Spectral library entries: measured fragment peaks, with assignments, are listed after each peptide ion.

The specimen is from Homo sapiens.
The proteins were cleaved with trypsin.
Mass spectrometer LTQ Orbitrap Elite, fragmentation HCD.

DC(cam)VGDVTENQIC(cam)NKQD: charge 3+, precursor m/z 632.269
120.081; I=28 | 129.066; I=18 | 129.102; I=71 | 130.086; I=22 | 133.043; I=32 [immonium C(cam)] | 133.061; I=76
134.044; I=26 [y1] | 136.075; I=18 | 147.113; I=39 | 159.076; I=19 | 159.091; I=12 | 212.102; I=13
226.081; I=23 | 226.119; I=29 | 240.098; I=15 | 243.109; I=15 | 243.144; I=21 | 244.094; I=21 [y2-H2O]
244.164; I=22 | 248.069; I=24 [a2] | 259.038; I=13 | 272.124; I=25 [VGD internal] | 275.080; I=20 | 276.064; I=100 [b2]
284.125; I=44 | 311.134; I=12 | 355.161; I=13 | 373.171; I=18 [y3-NH3] | 375.132; I=18 [b3] | 386.149; I=18
390.196; I=24 [y3] | 403.173; I=25 [C(cam)NK internal] | 432.155; I=13 [b4] | 442.254; I=13 | 473.197; I=12 [TENQ internal] | 487.212; I=15 [y4-NH3]
504.241; I=17 [y4] | 514.211; I=14 | 529.169; I=16 [b5-H2O] | 531.232; I=17 [C(cam)NKQ internal] | 547.181; I=33 [b5] | 567.757; I=12
568.272; I=12 | 623.281; I=23 | 630.210; I=16 | 646.248; I=31 [b6] | 647.244; I=47 [y5-NH3] | 655.279; I=11
664.274; I=67 [y5] | 665.269; I=14 | 720.281; I=16 | 729.280; I=13 [b7-H2O] | 744.305; I=12 | 747.294; I=12 [b7]
760.334; I=12 [y6-NH3] | 777.357; I=31 [y6] | 871.370; I=12 | 888.382; I=18 [y7-NH3] | 915.328; I=16 | 933.336; I=16
1019.467; I=14 [y8] | 1046.424; I=11 | 1099.461; I=14 | 1117.475; I=20
Reliability: 99%

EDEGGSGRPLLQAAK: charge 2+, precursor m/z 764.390
120.081; I=28 | 129.102; I=77 [y1-H2O] | 130.086; I=45 [y1-NH3] | 147.113; I=98 [y1] | 181.060; I=9 | 187.070; I=11 [EG internal]
199.071; I=16 | 200.103; I=8 [QA internal] | 200.139; I=16 [y2-H2O] | 217.082; I=16 [a2] | 218.150; I=84 [y2] | 227.066; I=28 [b2-H2O]
242.149; I=8 [LQ internal] | 245.076; I=40 [b2] | 267.149; I=10 | 289.187; I=74 [y3] | 356.109; I=10 [b3-H2O] | 374.119; I=13 [b3]
399.235; I=13 [y4-H2O] | 400.218; I=19 [y4-NH3] | 417.242; I=29 [y4] | 530.327; I=15 [y5] | 549.329; I=9 [y11++] | 556.278; I=11 [b11++]
577.834; I=38 [y12++] | 611.285; I=9 | 620.297; I=13 [b12++] | 633.347; I=19 [y13-H2O++] | 642.355; I=100 [y13++] | 655.818; I=19 [b13++]
691.350; I=9 | 699.868; I=29 [y14++] | 740.461; I=32 [y7] | 755.386; I=74 [prec-H2O++] | 770.311; I=19 [b8-H2O] | 771.304; I=10
788.315; I=37 [b8] | 866.481; I=22 | 937.531; I=10 | 953.593; I=12 [y9] | 970.452; I=13 [a10] | 980.447; I=21 [b10-H2O]
995.536; I=8 | 998.449; I=23 [b10] | 1065.537; I=9 | 1066.543; I=14 | 1083.532; I=23 | 1093.520; I=24 [b11-H2O]
1097.641; I=12 [y11] | 1111.533; I=62 [b11] | 1137.618; I=23 | 1154.654; I=34 [y12] | 1211.616; I=23 | 1221.590; I=10 [b12-H2O]
1239.596; I=44 [b12] | 1282.635; I=40 [a13] | 1283.669; I=33 | 1292.633; I=11 [b13-H2O] | 1310.631; I=35 [b13] | 1353.659; I=26
1363.662; I=10 [b14-H2O] | 1381.673; I=54 [b14] | 1399.693; I=17 | 1400.671; I=10
Reliability: 99%

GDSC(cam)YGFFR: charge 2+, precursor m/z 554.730
120.080; I=17 [immonium F] | 127.050; I=19 | 129.102; I=11 | 131.081; I=2 | 133.043; I=18 [immonium C(cam)] | 136.075; I=22 [immonium Y]
145.061; I=9 [a2] | 147.113; I=2 | 157.060; I=2 | 158.092; I=4 [y1-NH3] | 169.097; I=2 | 173.055; I=17 [b2]
173.127; I=2 | 175.071; I=2 | 175.119; I=19 [y1] | 183.149; I=2 | 190.098; I=2 | 200.139; I=4
205.098; I=2 [GF internal] | 211.143; I=3 | 213.032; I=4 | 214.082; I=3 | 220.075; I=5 [SC(cam)-CO internal] | 228.134; I=5
241.093; I=5 | 242.076; I=5 [b3-H2O] | 248.070; I=12 [SC(cam) internal] | 259.104; I=18 | 260.087; I=4 [b3] | 277.114; I=2
293.086; I=4 | 296.106; I=9 | 305.161; I=11 [y2-NH3] | 311.097; I=5 | 320.122; I=2 | 322.187; I=12 [y2]
339.238; I=5 | 368.159; I=3 [YGF internal] | 374.112; I=3 | 381.120; I=3 [C(cam)YG internal] | 402.106; I=3 [b4-H2O] | 423.732; I=5
425.187; I=3 [y6++] | 429.140; I=2 | 452.224; I=2 [y3-NH3] | 469.255; I=12 [y3] | 474.212; I=3 | 509.248; I=3 [y4-NH3]
526.276; I=93 [y4] | 548.291; I=3 | 566.288; I=3 | 672.309; I=6 [y5-NH3] | 689.339; I=100 [y5] | 689.494; I=2
746.398; I=2 | 767.391; I=4 | 768.382; I=3 | 832.339; I=2 [y6-NH3] | 843.458; I=3 | 846.454; I=3
849.371; I=26 [y6] | 901.500; I=2 | 936.399; I=20 [y7] | 997.523; I=3
Reliability: 99%